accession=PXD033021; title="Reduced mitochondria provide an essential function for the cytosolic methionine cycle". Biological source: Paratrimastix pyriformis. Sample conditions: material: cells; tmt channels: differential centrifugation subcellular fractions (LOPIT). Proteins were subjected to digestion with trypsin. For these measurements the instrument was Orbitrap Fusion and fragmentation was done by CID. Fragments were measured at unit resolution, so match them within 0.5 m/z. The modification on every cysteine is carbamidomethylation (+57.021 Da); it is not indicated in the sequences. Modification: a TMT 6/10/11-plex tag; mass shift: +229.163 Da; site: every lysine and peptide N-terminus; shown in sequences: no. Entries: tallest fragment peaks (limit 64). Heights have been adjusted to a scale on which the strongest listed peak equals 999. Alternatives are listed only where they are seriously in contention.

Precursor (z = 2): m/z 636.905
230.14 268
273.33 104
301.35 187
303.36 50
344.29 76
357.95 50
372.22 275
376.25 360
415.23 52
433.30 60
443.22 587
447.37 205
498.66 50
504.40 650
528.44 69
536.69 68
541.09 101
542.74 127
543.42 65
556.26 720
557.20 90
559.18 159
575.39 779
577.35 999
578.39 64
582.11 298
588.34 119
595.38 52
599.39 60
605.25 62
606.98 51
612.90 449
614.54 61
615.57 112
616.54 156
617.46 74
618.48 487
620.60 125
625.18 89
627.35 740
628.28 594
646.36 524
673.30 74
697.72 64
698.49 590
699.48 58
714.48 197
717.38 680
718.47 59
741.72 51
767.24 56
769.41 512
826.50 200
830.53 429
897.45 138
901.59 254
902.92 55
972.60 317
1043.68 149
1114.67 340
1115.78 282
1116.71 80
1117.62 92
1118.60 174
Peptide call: AAALAAAGAK (confident)
Mods: only the fixed ones
Formula: C51[13C]8H103N13[15N]2O15
Calculated monoisotopic mass: 1271.7967 Da
Matched intensity: 57%
Organism: Paratrimastix pyriformis
Precursor neutral mass: 1271.795 Da
Residues whose order the peaks leave open: none
Interpreted peaks:
  273.33 a1
  301.35 b1
  344.29 a2
  372.22 b2
  376.25 y1
  415.23 a3
  443.22 b3
  447.37 y2
  504.40 y3
  528.44 a4
  556.26 b4
  557.20 b4 isotope
  575.39 y4
  599.39 a5
  627.35 b5
  646.36 y5
  698.49 b6
  717.38 y6
  718.47 y6 isotope
  769.41 b7
  826.50 b8
  830.53 y7
  897.45 b9
  901.59 y8
  972.60 y9